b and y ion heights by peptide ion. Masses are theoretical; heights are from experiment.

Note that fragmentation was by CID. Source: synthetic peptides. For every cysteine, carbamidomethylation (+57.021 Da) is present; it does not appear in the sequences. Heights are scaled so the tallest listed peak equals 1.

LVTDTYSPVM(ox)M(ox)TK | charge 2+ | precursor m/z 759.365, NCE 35
248.160/0.01 <y2>
314.207/0.03 <b3>
395.196/0.04 <y3>
413.196/0.01 <y7^2>
429.234/0.05 <b4>
530.282/0.13 <b5>
542.231/0.11 <y4>
545.251/0.03 <y9^2>
641.300/0.01 <y5>
653.289/0.41 <y11^2>
693.345/0.38 <b6>
702.823/0.02 <y12^2>
738.352/0.64 <y6>
780.377/0.14 <b7>
825.384/1.00 <y7>
976.499/0.05 <b9>
988.448/0.38 <y8>
1089.495/0.14 <y9>
1123.534/0.03 <b10>
1204.522/0.09 <y10>
1270.569/0.02 <b11>
1305.570/0.15 <y11>
1371.617/0.04 <b12>

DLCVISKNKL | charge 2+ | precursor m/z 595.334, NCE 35
229.118/0.16 <b2>
260.197/0.17 <y2>
351.729/0.03 <y6^2>
374.240/0.16 <y3>
389.149/0.66 <b3>
401.263/0.05 <y7^2>
465.739/0.05 <b8^2>
481.279/0.91 <y8^2>
488.217/0.52 <b4>
502.335/0.22 <y4>
529.787/0.69 <b9^2>
537.821/1.00 <y9^2>
589.367/0.34 <y5>
601.301/0.08 <b5>
688.333/0.14 <b6>
702.451/0.86 <y6>
801.519/0.50 <y7>
816.428/0.08 <b7>
930.471/0.23 <b8>
961.550/0.22 <y8>
1058.566/0.08 <b9>

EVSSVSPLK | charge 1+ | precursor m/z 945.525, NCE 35
316.150/0.05 <b3>
357.250/1.00 <y3>
403.182/0.03 <b4>
444.282/0.97 <y4>
502.251/0.04 <b5>
543.350/0.15 <y5>
589.283/0.07 <b6>
630.382/0.25 <y6>
686.336/0.04 <b7>
717.414/0.54 <y7>
799.420/0.09 <b8>
816.483/0.26 <y8>

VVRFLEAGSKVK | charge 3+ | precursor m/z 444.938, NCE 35
147.113/0.01 <y1>
199.144/0.10 <b2>
231.158/0.04 <y4^2>
246.181/0.06 <y2>
259.668/0.14 <y5^2>
295.187/1.00 <y6^2>
308.202/0.05 <b5^2>
355.245/0.11 <b3>
359.708/0.15 <y7^2>
372.724/0.44 <b6^2>
374.276/0.09 <y3>
408.242/0.30 <b7^2>
416.250/0.16 <y8^2>
436.753/0.35 <b8^2>
461.308/0.15 <y4>
489.785/0.04 <y9^2>
502.314/0.10 <b4>
518.330/0.74 <y5>
544.317/0.16 <b10^2>
567.835/0.63 <y10^2>
589.367/0.70 <y6>
593.851/0.21 <b11^2>
615.398/0.26 <b5>
617.369/0.43 <y11^2>
718.409/0.21 <y7>
744.440/0.53 <b6>
815.477/0.05 <b7>

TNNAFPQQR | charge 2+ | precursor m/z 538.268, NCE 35
175.119/0.03 <y1>
216.098/0.08 <b2>
303.178/0.05 <y2>
330.141/0.04 <b3>
401.178/0.24 <b4>
431.236/0.05 <y3>
487.744/0.02 <y8^2>
528.289/1.00 <y4>
548.246/0.16 <b5>
675.357/0.45 <y5>
746.394/0.11 <y6>
773.358/0.02 <b7>
860.437/0.13 <y7>
901.416/0.03 <b8>

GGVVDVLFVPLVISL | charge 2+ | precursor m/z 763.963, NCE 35
219.134/0.02 <y2>
332.218/0.02 <y3>
428.214/0.04 <b5>
431.286/0.01 <y4>
527.282/0.12 <b6>
544.370/0.01 <y5>
640.366/0.19 <b7>
641.423/1.00 <y6>
740.492/0.46 <y7>
787.435/0.39 <b8>
886.503/0.79 <b9>
887.560/0.47 <y8>
983.556/0.01 <b10>
1000.644/0.19 <y9>
1096.640/0.03 <b11>
1099.713/0.02 <y10>
1195.708/0.09 <b12>
1214.740/0.03 <y11>
1308.793/0.16 <b13>

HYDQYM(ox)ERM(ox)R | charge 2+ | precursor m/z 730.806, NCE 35
301.130/0.18 <b2>
354.143/0.09 <b5^2>
416.156/0.73 <b3>
459.202/0.09 <y6^2>
478.255/0.27 <y3>
523.231/1.00 <y7^2>
580.745/0.27 <y8^2>
643.750/0.09 <b9^2>
662.276/0.09 <y9^2>
917.397/0.09 <y6>
983.356/0.36 <b7>
1045.455/0.55 <y7>
1286.493/0.09 <b9>

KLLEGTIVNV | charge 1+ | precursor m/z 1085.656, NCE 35
355.270/0.05 <b3>
484.313/0.09 <b4>
541.334/0.04 <b5>
642.382/0.12 <b6>
731.393/0.03 <y7>
755.466/0.61 <b7>
844.477/0.05 <y8>
854.535/1.00 <b8>
957.562/0.02 <y9>
968.578/0.37 <b9>

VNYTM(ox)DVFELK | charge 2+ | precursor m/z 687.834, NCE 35
214.119/0.15 <b2>
260.197/0.15 <y2>
377.182/0.15 <b3>
389.239/0.14 <y3>
478.230/0.08 <b4>
499.747/0.04 <y8^2>
536.308/0.49 <y4>
581.278/0.54 <y9^2>
625.265/0.08 <b5>
635.376/0.15 <y5>
638.300/0.35 <y10^2>
740.292/0.08 <b6>
750.403/0.30 <y6>
839.360/0.16 <b7>
897.439/0.50 <y7>
986.429/0.10 <b8>
998.486/0.96 <y8>
1115.471/0.19 <b9>
1161.550/1.00 <y9>
1228.555/0.19 <b10>
1275.593/0.05 <y10>